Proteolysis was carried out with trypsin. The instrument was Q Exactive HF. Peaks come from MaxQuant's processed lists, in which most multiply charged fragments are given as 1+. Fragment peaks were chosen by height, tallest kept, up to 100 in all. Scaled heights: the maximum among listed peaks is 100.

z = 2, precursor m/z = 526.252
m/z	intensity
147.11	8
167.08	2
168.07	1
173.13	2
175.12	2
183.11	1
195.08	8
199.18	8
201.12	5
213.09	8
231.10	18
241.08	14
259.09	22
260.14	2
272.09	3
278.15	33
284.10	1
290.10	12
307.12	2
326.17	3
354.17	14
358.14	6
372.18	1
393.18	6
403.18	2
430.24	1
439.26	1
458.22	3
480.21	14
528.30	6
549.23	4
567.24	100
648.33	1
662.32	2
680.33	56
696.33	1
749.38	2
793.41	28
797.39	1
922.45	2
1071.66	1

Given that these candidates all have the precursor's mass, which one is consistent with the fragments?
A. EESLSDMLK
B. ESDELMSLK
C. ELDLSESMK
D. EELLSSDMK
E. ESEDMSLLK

Option D: EELLSSDMK.

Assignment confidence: 99%
Annotated peaks: 147.11 (y1), 278.15 (y2), 393.18 (y3), 480.21 (y4), 567.24 (y5), 680.33 (y6), 793.41 (y7), 922.45 (y8), 259.09 (b2), 372.18 (b3), 260.14 (y2-H2O), 549.23 (y5-H2O), 662.32 (y6-H2O), 241.08 (b2-H2O), 354.17 (b3-H2O), 231.10 (a2), 173.13 (LS-CO internal), 183.11 (LS-H2O internal), 201.12 (LS internal), 272.09 (SSD-H2O internal), 290.10 (SSD internal), 403.18 (LSSD internal)